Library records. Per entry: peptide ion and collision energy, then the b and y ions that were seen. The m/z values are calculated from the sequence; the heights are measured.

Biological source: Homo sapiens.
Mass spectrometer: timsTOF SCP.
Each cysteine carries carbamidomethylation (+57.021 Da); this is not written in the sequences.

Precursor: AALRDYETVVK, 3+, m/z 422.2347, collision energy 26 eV
Masse 246.181 Int. 62 y(2);
Masse 446.297 Int. 13 y(4);
Masse 505.269 Int. 73 y(8)++;
Masse 527.294 Int. 66 b(5);
Masse 561.811 Int. 64 y(9)++;
Masse 597.330 Int. 100 y(10)++;
Masse 690.357 Int. 42 b(6);
Masse 819.400 Int. 30 b(7);
Masse 920.447 Int. 24 b(8)

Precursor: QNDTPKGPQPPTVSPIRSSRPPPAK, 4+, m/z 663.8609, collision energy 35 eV
Masse 509.308 Int. 60 y(5);
Masse 556.236 Int. 61 b(5);
Masse 646.875 Int. 51 y(12)++;
Masse 696.410 Int. 100 y(13)++;
Masse 724.362 Int. 49 b(14)++;
Masse 741.353 Int. 45 b(7);
Masse 746.933 Int. 22 y(14)++;
Masse 795.460 Int. 79 y(15)++;
Masse 838.405 Int. 69 b(8);
Masse 843.986 Int. 89 y(16)++

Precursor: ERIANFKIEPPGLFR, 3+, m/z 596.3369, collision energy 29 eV
Masse 286.151 Int. 26 b(2);
Masse 322.187 Int. 33 y(2);
Masse 343.703 Int. 100 y(6)++;
Masse 366.195 Int. 43 b(6)++;
Masse 399.235 Int. 14 b(3);
Masse 430.243 Int. 23 b(7)++;
Masse 470.272 Int. 35 b(4);
Masse 486.785 Int. 36 b(8)++;
Masse 492.293 Int. 21 y(4);
Masse 551.306 Int. 45 b(9)++;
Masse 584.315 Int. 28 b(5);
Masse 589.346 Int. 33 y(5);
Masse 599.833 Int. 14 b(10)++;
Masse 602.348 Int. 17 y(10)++;
Masse 676.870 Int. 2 b(12)++;
Masse 686.398 Int. 81 y(6);
Masse 731.383 Int. 50 b(6);
Masse 733.412 Int. 22 b(13)++;
Masse 815.441 Int. 62 y(7);
Masse 859.478 Int. 19 b(7);
Masse 928.525 Int. 38 y(8);
Masse 972.562 Int. 14 b(8);
Masse 1101.605 Int. 10 b(9);
Masse 1203.688 Int. 10 y(10)

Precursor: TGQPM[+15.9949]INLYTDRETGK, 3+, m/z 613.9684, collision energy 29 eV
Masse 287.135 Int. 22 b(3);
Masse 384.188 Int. 10 b(4);
Masse 403.704 Int. 8 y(7)++;
Masse 485.235 Int. 19 y(8)++;
Masse 531.223 Int. 4 b(5);
Masse 541.777 Int. 10 y(9)++;
Masse 590.326 Int. 20 y(5);
Masse 598.799 Int. 15 y(10)++;
Masse 644.307 Int. 6 b(6);
Masse 655.341 Int. 19 y(11)++;
Masse 705.353 Int. 9 y(6);
Masse 728.859 Int. 15 y(12)++;
Masse 758.350 Int. 7 b(7);
Masse 768.362 Int. 8 b(13)++;
Masse 777.385 Int. 100 y(13)++;
Masse 806.400 Int. 9 y(7);
Masse 841.414 Int. 15 y(14)++;
Masse 847.396 Int. 11 b(15)++;
Masse 869.925 Int. 10 y(15)++;
Masse 871.434 Int. 6 b(8);
Masse 969.464 Int. 6 y(8);
Masse 1309.675 Int. 10 y(11)

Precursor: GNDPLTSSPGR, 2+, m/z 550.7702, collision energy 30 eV
Masse 287.099 Int. 6 b(3);
Masse 329.193 Int. 58 y(3);
Masse 384.151 Int. 44 b(4);
Masse 416.225 Int. 48 y(4);
Masse 497.235 Int. 41 b(5);
Masse 503.257 Int. 30 y(5);
Masse 598.283 Int. 40 b(6);
Masse 604.305 Int. 58 y(6);
Masse 685.315 Int. 41 b(7);
Masse 717.389 Int. 60 y(7);
Masse 814.442 Int. 8 y(8);
Masse 929.469 Int. 100 y(9)

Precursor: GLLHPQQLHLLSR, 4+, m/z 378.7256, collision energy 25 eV
Masse 375.235 Int. 100 y(3);
Masse 488.319 Int. 65 y(4);
Masse 546.320 Int. 7 y(9)++;
Masse 625.378 Int. 51 y(5);
Masse 738.462 Int. 16 y(6);
Masse 866.521 Int. 53 y(7)

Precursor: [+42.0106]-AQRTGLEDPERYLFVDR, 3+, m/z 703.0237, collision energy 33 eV
Masse 389.214 Int. 53 y(3);
Masse 597.817 Int. 87 y(9)++;
Masse 649.367 Int. 91 y(5);
Masse 655.330 Int. 100 y(10)++;
Masse 798.410 Int. 53 b(7);
Masse 913.437 Int. 65 b(8)

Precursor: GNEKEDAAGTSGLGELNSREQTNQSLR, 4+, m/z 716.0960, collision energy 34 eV
Masse 408.180 Int. 39 b(8)++;
Masse 429.209 Int. 50 b(4);
Masse 436.691 Int. 44 b(9)++;
Masse 487.215 Int. 69 b(10)++;
Masse 559.241 Int. 63 b(12)++;
Masse 609.813 Int. 24 y(10)++;
Masse 718.384 Int. 31 y(6);
Masse 723.376 Int. 40 y(12)++;
Masse 744.316 Int. 50 b(7);
Masse 787.898 Int. 84 y(13)++;
Masse 815.353 Int. 37 b(8);
Masse 816.408 Int. 100 y(14)++;
Masse 822.379 Int. 20 b(17)++;
Masse 846.443 Int. 30 y(7);
Masse 872.374 Int. 25 b(9);
Masse 872.950 Int. 30 y(15)++;
Masse 901.461 Int. 24 y(16)++;
Masse 943.946 Int. 24 b(19)++;
Masse 944.977 Int. 62 y(17)++;
Masse 973.422 Int. 61 b(10);
Masse 975.485 Int. 68 y(8);
Masse 1024.012 Int. 34 y(19)++;
Masse 1060.454 Int. 20 b(11);
Masse 1117.476 Int. 33 b(12)